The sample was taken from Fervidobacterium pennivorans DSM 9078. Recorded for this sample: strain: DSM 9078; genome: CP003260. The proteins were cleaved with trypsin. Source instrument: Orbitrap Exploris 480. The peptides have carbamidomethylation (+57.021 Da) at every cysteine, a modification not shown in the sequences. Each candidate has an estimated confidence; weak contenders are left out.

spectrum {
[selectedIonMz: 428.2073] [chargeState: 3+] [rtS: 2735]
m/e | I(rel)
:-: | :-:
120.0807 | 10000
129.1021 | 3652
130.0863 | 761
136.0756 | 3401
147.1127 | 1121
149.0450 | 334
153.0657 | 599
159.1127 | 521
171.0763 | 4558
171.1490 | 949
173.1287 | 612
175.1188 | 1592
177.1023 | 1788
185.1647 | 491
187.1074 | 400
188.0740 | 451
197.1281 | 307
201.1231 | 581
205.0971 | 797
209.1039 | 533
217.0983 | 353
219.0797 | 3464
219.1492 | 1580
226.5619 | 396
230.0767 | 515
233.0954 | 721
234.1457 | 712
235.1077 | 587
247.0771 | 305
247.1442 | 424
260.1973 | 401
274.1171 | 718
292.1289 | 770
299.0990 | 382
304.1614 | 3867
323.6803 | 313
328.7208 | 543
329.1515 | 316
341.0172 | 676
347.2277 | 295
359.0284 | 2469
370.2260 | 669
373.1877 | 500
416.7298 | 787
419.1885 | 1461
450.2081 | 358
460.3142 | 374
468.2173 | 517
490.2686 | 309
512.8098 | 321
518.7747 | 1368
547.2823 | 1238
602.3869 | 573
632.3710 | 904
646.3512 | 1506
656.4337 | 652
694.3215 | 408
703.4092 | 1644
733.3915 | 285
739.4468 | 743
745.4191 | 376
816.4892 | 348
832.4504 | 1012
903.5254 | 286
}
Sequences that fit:
1. DMGFSVVKN[Deamidated]ER | confident, 99%
Mods: deamidation on N9
Elemental formula: C54H87N15O19S
Error: -1.8 ppm
Explained intensity: 42%
Bonds covered: 9 of 10
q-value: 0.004
Protein match: Periplasmic protein (DUF2233) (Ferpe_0083, H9U9Q2)
Position in protein: 49-59
Stretches of unproven order: D1-M2
Peak annotations: 120.0807 = immonium F; 175.1188 = y1; 219.0797 = a2; 247.0771 = b2; 274.1171 = GFS-H2O internal; 292.1289 = GFS internal; 304.1614 = y2; 323.6803 = y5++; 416.7298 = y7++; 419.1885 = y3; 490.2686 = y8++; 518.7747 = y9++; 547.2823 = y4; 646.3512 = y5; 745.4191 = y6; 832.4504 = y7